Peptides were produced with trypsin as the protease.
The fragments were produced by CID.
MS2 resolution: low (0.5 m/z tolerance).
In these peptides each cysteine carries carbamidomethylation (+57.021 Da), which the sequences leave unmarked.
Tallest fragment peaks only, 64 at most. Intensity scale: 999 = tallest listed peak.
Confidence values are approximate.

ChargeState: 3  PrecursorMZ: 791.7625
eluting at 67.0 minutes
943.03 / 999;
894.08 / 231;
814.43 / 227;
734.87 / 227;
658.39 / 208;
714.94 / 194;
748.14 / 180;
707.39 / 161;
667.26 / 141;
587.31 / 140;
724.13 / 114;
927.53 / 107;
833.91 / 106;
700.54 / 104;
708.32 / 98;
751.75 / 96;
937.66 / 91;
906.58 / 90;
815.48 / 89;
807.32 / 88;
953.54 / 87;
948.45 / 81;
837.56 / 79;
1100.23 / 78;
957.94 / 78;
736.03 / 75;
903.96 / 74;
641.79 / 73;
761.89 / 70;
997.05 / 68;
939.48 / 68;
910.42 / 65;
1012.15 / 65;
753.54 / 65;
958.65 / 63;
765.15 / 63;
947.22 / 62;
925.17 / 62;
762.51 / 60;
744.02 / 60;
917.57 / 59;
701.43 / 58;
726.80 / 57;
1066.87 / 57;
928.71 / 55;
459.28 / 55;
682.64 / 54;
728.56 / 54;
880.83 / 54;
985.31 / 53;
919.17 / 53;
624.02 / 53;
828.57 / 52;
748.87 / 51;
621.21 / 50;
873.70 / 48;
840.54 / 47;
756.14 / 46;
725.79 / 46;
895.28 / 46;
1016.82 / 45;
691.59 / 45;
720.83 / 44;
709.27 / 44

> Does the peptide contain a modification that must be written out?
Yes. Mods: oxidation on M9.

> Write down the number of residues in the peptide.
It contains 21 residues.

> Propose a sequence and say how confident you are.
1. SSVLLLDQM[+15.9949]KDSLINLQNGIR, probability 0.99

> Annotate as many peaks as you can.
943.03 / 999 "unknown";
894.08 / 231 "b16++";
814.43 / 227 "y7";
734.87 / 227 "unknown";
658.39 / 208 "b12-H2O++";
714.94 / 194 "b13-H2O++";
748.14 / 180 "unknown";
707.39 / 161 "unknown";
667.26 / 141 "b12++";
587.31 / 140 "y5";
724.13 / 114 "b13++";
927.53 / 107 "y8";
833.91 / 106 "unknown";
700.54 / 104 "y6";
708.32 / 98 "unknown";
751.75 / 96 "unknown";
937.66 / 91 "y16++";
906.58 / 90 "unknown";
815.48 / 89 "y7 iso1";
807.32 / 88 "unknown";
953.54 / 87 "unknown";
948.45 / 81 "unknown";
837.56 / 79 "b15++";
1100.23 / 78 "unknown";
957.94 / 78 "unknown";
736.03 / 75 "unknown";
903.96 / 74 "unknown";
641.79 / 73 "unknown";
761.89 / 70 "unknown";
997.05 / 68 "unknown";
939.48 / 68 "unknown";
910.42 / 65 "unknown";
1012.15 / 65 "unknown";
753.54 / 65 "unknown";
958.65 / 63 "unknown";
765.15 / 63 "unknown";
947.22 / 62 "unknown";
925.17 / 62 "unknown";
762.51 / 60 "unknown";
744.02 / 60 "unknown";
917.57 / 59 "unknown";
701.43 / 58 "y6 iso1";
726.80 / 57 "unknown";
1066.87 / 57 "unknown";
928.71 / 55 "y8 iso1";
459.28 / 55 "y4";
682.64 / 54 "unknown";
728.56 / 54 "b7";
880.83 / 54 "unknown";
985.31 / 53 "unknown";
919.17 / 53 "unknown";
624.02 / 53 "unknown";
828.57 / 52 "unknown";
748.87 / 51 "unknown";
621.21 / 50 "unknown";
873.70 / 48 "unknown";
840.54 / 47 "unknown";
756.14 / 46 "unknown";
725.79 / 46 "unknown";
895.28 / 46 "unknown";
1016.82 / 45 "unknown";
691.59 / 45 "unknown";
720.83 / 44 "unknown";
709.27 / 44 "unknown"

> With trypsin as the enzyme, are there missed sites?
1 left uncut: after K10.

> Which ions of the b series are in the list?
b7, b12, b13, b15 and b16.

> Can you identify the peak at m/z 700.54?
The signal at m/z 700.54 corresponds to y6, namely the last 6 residues (LQNGIR), charge 1+.